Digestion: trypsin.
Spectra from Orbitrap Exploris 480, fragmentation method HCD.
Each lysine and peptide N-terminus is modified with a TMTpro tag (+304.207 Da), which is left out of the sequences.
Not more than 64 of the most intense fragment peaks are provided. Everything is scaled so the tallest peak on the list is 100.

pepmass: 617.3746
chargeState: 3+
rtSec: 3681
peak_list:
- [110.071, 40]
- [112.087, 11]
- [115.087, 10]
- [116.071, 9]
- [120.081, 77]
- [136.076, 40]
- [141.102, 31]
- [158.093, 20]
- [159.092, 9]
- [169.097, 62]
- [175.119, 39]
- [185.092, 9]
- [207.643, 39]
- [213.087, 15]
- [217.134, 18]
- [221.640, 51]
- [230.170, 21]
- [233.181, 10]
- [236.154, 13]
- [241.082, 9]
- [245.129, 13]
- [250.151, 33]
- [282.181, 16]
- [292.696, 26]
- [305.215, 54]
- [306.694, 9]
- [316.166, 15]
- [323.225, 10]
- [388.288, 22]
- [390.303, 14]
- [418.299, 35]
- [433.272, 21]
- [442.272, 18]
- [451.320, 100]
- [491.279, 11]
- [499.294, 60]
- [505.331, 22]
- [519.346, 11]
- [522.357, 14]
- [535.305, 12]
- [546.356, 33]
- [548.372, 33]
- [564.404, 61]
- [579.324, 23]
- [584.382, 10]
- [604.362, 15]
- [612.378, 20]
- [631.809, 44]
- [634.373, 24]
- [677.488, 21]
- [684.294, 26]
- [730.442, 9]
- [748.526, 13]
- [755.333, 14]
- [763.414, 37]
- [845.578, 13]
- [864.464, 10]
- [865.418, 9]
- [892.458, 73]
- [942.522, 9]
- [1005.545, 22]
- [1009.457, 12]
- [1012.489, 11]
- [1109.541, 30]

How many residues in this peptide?
A total of 11 residues.

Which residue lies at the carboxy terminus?
Lysine (K)

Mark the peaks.
  451.320 y1 +K
  564.404 y2 +L
  677.488 y3 +I
  748.526 y4 +A
  845.578 y5 +P
  418.299 b1 +L
  505.331 b2 +S
  634.373 b3 +E
  763.414 b4 +E
  892.458 b5 +E
  1005.545 b6 +L
  390.303 a1
  864.464 a5
  282.181 internal LPA
  305.215 tag ion

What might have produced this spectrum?
LSEEELPAILK, 0.99